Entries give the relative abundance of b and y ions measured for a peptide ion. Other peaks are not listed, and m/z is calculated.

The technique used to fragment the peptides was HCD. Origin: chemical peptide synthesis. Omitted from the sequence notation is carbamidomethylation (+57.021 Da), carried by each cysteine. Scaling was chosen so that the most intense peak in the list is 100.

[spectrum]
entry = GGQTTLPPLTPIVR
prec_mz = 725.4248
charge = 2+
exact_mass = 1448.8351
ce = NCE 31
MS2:
(175.119 1) = y1
(243.109 4) = b3
(344.156 3) = b4
(398.258 1) = y7^2+
(445.204 2) = b5
(446.784 13) = y8^2+
(484.324 3) = y4
(558.288 4) = b6
(585.372 1) = y5
(795.509 5) = y7
(892.561 100) = y8
(1005.646 9) = y9
(1106.693 4) = y10
(1207.741 2) = y11

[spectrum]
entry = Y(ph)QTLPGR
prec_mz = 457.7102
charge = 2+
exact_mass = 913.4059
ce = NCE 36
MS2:
(175.119 22) = y1
(232.140 6) = y2
(329.193 100) = y3
(372.096 14) = b2
(442.277 22) = y4
(473.143 5) = b3
(543.325 57) = y5
(671.383 2) = y6

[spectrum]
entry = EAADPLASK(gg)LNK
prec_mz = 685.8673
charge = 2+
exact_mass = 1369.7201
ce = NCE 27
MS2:
(147.113 7) = y1
(201.087 15) = b2
(261.156 8) = y2
(272.124 5) = b3
(374.240 4) = y3
(387.151 17) = b4
(484.204 2) = b5
(492.795 59) = y8^2+
(550.309 11) = y9^2+
(585.828 5) = y10^2+
(597.288 6) = b6
(616.378 6) = y4
(621.346 4) = y11^2+
(668.325 8) = b7
(703.410 30) = y5
(755.357 1) = b8
(774.447 38) = y6
(887.531 10) = y7
(984.584 100) = y8
(997.495 2) = b9
(1099.611 19) = y9
(1170.648 11) = y10
(1224.622 1) = b11

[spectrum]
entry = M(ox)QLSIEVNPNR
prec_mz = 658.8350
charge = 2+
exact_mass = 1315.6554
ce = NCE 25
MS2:
(175.119 3) = y1
(276.101 53) = b2
(386.215 25) = y3
(389.185 56) = b3
(476.217 12) = b4
(500.258 29) = y4
(521.288 1) = y9^2+
(589.301 3) = b5
(599.326 22) = y5
(718.344 7) = b6
(728.369 49) = y6
(817.412 4) = b7
(841.453 32) = y7
(928.485 100) = y8
(931.455 5) = b8
(1041.569 59) = y9
(1169.627 4) = y10

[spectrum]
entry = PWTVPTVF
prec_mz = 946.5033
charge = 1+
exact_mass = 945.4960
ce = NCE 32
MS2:
(265.155 9) = y2
(284.139 64) = b2
(385.187 100) = b3
(463.255 58) = y4
(484.255 19) = b4
(562.324 6) = y5
(781.424 4) = b7

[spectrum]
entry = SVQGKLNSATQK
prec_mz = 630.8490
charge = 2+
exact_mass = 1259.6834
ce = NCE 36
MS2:
(147.113 33) = y1
(187.108 45) = b2
(275.171 16) = y2
(315.166 20) = b3
(372.188 8) = b4
(376.219 28) = y3
(445.259 7) = y8^2+
(447.256 11) = y4
(473.769 8) = y9^2+
(500.283 7) = b5
(534.288 23) = y5
(537.799 22) = y10^2+
(587.333 8) = y11^2+
(613.367 12) = b6
(648.331 42) = y6
(727.410 3) = b7
(761.415 57) = y7
(885.479 3) = b9
(889.510 21) = y8
(946.532 100) = y9
(986.527 3) = b10
(1074.590 29) = y10

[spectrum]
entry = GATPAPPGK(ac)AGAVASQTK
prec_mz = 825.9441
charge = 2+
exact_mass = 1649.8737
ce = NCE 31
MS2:
(230.114 2) = b3
(327.166 2) = b4
(398.203 3) = b5
(463.251 2) = y4
(534.288 2) = y5
(578.820 4) = y12^2+
(627.346 100) = y13^2+
(711.391 6) = y15^2+
(761.415 3) = y8
(761.915 2) = y16^2+
(832.452 3) = y9
(1059.579 3) = y11
(1156.632 8) = y12
(1253.685 23) = y13
(1324.722 2) = y14
(1421.775 2) = y15

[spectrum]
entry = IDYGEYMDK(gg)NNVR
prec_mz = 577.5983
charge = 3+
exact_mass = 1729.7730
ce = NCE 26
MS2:
(175.119 9) = y1
(229.118 34) = b2
(274.187 4) = y2
(372.709 4) = y5^2+
(388.230 5) = y3
(392.182 2) = b3
(430.223 5) = y6^2+
(495.743 8) = y7^2+
(502.273 15) = y4
(577.275 41) = y8^2+
(641.796 7) = y9^2+
(670.307 39) = y10^2+
(741.309 3) = b6
(744.411 11) = y5
(751.838 100) = y11^2+
(809.352 64) = y12^2+
(859.438 25) = y6
(990.479 19) = y7
(1153.542 14) = y8
(1282.584 1) = y9
(1339.606 4) = y10

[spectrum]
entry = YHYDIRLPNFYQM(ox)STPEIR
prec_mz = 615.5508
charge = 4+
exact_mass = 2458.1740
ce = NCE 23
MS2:
(175.119 2) = y1
(257.653 19) = y4^2+
(288.203 5) = y2
(301.130 11) = b2
(308.177 1) = y5^2+
(417.246 2) = y3
(425.210 3) = y7^2+
(464.193 2) = b3
(489.240 3) = y8^2+
(494.910 4) = b11^3+
(514.298 100) = y4
(537.597 10) = b12^3+
(579.220 5) = b4
(586.608 30) = b13^3+
(615.346 90) = y5
(644.306 3) = y10^2+
(660.330 28) = b10^2+
(702.378 24) = y6
(720.358 1) = y17^3+
(741.862 23) = b11^2+
(805.891 39) = b12^2+
(806.395 37) = y13^2+
(849.413 10) = y7
(879.409 12) = b13^2+
(922.925 3) = b14^2+
(973.449 2) = b15^2+

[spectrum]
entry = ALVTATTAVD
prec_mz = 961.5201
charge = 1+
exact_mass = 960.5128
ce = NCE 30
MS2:
(185.128 88) = b2
(284.197 59) = b3
(385.245 100) = b4
(456.282 95) = b5
(557.329 60) = b6
(658.377 33) = b7
(729.414 43) = b8